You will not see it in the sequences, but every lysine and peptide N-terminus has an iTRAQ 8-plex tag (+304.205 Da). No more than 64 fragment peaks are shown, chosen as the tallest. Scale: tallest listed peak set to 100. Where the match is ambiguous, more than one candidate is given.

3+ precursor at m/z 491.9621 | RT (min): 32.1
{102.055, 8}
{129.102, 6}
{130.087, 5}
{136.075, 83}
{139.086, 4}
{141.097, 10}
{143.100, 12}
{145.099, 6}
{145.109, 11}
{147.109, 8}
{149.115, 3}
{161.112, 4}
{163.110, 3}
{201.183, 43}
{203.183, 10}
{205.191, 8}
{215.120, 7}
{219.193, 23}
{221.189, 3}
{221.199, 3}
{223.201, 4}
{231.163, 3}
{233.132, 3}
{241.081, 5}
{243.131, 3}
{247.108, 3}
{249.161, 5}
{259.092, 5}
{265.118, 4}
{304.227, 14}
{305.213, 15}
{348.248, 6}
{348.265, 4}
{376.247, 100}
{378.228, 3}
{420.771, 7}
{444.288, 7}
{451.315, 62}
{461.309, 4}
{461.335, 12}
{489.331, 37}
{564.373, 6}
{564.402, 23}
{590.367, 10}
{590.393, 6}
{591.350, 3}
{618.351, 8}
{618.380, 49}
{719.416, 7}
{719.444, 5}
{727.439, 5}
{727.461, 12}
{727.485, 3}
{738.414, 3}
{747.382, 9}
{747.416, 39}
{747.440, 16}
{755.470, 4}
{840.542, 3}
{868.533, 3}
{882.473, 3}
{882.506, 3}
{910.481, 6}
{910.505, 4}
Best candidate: ALEEYLK
Est. probability: 50%
Could also be: AIEEYLK (50%)
Assigned peaks for the leading candidate: [(102.055, "E immonium"), (136.075, "Y immonium"), (241.081, "EE-H2O internal"), (243.131, "LE internal"), (259.092, "EE internal"), (305.213, "cleaved tag"), (376.247, "b1"), (451.315, "y1"), (461.335, "a2"), (489.331, "b2"), (564.402, "y2"), (719.416, "a4"), (727.461, "y3"), (747.416, "b4"), (882.473, "a5"), (910.481, "b5")]

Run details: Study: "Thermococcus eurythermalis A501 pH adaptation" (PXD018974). Sample species: Thermococcus eurythermalis. Experimental condition: strain: A501; material: cells; medium: Thermococcales rich medium; time: mid-exponential phase; mixed conditions: pH 4, pH 7 (control), pH 9; genome: CP008887-CP008888. Digestion was done with trypsin. Data were collected on TripleTOF 5600.